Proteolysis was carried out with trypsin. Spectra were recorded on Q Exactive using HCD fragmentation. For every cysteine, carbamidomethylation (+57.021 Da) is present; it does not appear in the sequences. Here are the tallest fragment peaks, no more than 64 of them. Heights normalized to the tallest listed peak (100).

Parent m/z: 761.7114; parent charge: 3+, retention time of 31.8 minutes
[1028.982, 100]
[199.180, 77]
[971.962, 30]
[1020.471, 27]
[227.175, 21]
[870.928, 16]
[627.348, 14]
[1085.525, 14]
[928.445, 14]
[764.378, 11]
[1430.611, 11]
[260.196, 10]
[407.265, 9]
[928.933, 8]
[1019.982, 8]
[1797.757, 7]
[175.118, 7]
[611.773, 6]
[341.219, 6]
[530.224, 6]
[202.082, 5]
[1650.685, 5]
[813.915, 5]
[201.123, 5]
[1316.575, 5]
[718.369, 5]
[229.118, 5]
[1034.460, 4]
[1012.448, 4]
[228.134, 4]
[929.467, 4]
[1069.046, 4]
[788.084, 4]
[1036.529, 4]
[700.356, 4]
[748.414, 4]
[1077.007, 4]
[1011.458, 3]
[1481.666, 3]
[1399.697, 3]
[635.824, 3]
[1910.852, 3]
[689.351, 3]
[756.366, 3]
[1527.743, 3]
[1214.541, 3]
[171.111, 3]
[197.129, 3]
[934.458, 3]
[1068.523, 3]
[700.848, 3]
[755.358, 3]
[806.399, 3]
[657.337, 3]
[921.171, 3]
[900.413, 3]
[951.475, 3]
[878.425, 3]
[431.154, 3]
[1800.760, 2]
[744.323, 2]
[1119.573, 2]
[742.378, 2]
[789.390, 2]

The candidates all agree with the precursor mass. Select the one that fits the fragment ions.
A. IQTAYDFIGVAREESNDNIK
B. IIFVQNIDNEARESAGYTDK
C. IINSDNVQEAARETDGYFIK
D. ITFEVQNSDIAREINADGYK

Choice C, IINSDNVQEAARETDGYFIK. b and y ions matched to peaks: 2 for A, 3 for B, 17 for C and 3 for D.

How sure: very high, 99%
Peak annotations:
a2	199.180
int(NS)	202.082
b2	227.175
int(IN)	228.134
y2	260.196
b3	341.219
y3	407.265
int(NSDN)	431.154
y5	627.348
y11²⁺	635.824
y12²⁺	700.356
y6	742.378
y13²⁺	764.378
y14²⁺	813.915
y15²⁺	870.928
y16²⁺	928.445
y17²⁺	971.962
y18-H2O²⁺	1019.982
y18-NH3²⁺	1020.471
y18²⁺	1028.982
y19-NH3²⁺	1077.007
y19²⁺	1085.525
y12	1399.697
y13	1527.743